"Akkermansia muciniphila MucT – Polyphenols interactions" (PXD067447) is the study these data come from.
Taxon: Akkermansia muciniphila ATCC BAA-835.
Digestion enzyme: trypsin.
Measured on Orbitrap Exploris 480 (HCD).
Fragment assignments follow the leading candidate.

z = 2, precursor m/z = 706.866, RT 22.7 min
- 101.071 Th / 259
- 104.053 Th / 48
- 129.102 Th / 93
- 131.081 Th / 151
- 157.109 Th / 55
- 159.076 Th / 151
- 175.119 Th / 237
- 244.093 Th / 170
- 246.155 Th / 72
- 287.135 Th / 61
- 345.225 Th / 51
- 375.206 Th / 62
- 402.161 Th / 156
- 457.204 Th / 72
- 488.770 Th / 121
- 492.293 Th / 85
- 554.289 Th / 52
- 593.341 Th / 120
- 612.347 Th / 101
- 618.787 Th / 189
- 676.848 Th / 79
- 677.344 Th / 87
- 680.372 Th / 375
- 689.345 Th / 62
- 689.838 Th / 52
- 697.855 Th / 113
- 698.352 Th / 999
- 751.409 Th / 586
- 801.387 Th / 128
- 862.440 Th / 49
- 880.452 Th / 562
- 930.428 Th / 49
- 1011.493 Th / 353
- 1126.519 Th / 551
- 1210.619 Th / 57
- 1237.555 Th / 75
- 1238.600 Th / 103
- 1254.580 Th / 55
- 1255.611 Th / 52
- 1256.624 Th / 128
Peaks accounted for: 175.119: y_1 +R; 801.387: y_7; 930.428: y_8 +E; 1256.624: y_12; 612.347: b_6; 375.206: b_7++ +H; 488.770: b_10++ +VAG; 554.289: b_11++ +M; 157.109: y_1-H2O; 457.204: y_8-NH3++; 1011.493: y_9-H2O; 697.855: p-H2O++; 698.352: p-NH3++; 104.053: Imm-M
Candidate: RGGLVEHVAGMMR
ID confidence: 99%
Alternative assignments: none
Monoisotopic mass: 1411.7177 Da
Backbone bonds with an ion: 7 of 12
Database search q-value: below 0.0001
Species: Akkermansia muciniphila
Neutral mass: 1411.717 Da
Probably mixed in: SAQDMEASTFVAR, charge 2, m/z 706.83; its peaks: 159.076: b_2; 246.155: y_2; 287.135: b_3; 345.225: y_3; 402.161: b_4; 492.293: y_4; 593.341: y_5; 680.372: y_6; 751.409: y_7; 880.452: y_8; 1126.519: y_10; 1254.580: y_11